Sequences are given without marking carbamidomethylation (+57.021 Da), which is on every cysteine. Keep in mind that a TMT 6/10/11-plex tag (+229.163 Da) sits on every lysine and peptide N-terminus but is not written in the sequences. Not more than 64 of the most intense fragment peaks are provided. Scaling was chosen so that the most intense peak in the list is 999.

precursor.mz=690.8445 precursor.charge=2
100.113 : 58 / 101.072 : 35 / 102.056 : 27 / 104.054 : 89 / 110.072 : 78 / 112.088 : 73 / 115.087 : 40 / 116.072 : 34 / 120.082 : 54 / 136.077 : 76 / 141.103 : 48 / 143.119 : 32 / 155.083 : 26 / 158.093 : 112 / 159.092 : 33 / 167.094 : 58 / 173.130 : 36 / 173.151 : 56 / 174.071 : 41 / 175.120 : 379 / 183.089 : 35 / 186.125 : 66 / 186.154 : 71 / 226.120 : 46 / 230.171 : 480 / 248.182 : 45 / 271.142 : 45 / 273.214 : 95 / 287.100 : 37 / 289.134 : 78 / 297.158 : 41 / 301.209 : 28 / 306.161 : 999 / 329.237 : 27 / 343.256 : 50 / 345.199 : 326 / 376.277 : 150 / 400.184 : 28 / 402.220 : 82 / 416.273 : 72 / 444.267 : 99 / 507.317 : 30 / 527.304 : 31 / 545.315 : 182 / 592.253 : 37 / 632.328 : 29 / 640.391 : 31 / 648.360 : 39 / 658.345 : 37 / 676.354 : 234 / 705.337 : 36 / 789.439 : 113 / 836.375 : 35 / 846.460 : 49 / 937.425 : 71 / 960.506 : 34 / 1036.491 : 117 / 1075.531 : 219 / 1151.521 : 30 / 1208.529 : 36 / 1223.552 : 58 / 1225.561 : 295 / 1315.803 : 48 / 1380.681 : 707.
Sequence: DVTMIGNDMR (confidence 99%)
Molecular formula: C53[13C]4H98N15[15N]O19S2
Matched intensity: 69%
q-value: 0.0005
Protein: Metalloprotease TldD (tldD, Q0KCK6)
Location: 442-451
Assignments: y1 175.120 | y2 306.161 | y5 592.253 | y6 705.337 | y7 836.375 | y8 937.425 | y9 1036.491 | b1 345.199 | b2 444.267 | b3 545.315 | b4 676.354 | b5 789.439 | b6 846.460 | b7 960.506 | b8 1075.531 | y1-NH3 158.093 | y2-NH3 289.134 | b3-H2O 527.304 | b4-H2O 658.345 | a2 416.273 | a4 648.360 | parent 1380.681 | internal GND 287.100 | internal IGND 400.184 | immonium M 104.054 | immonium R-NH3 112.088 | intact tag 230.171

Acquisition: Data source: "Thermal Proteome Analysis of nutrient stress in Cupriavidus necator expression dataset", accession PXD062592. The sample was taken from Cupriavidus necator H16. Conditions of this sample: strain: H16; material: cells. Proteins were cut into peptides with trypsin. Acquisition instrument: Q Exactive. Fragments with a clear isotope pattern were recalculated as singly charged ions.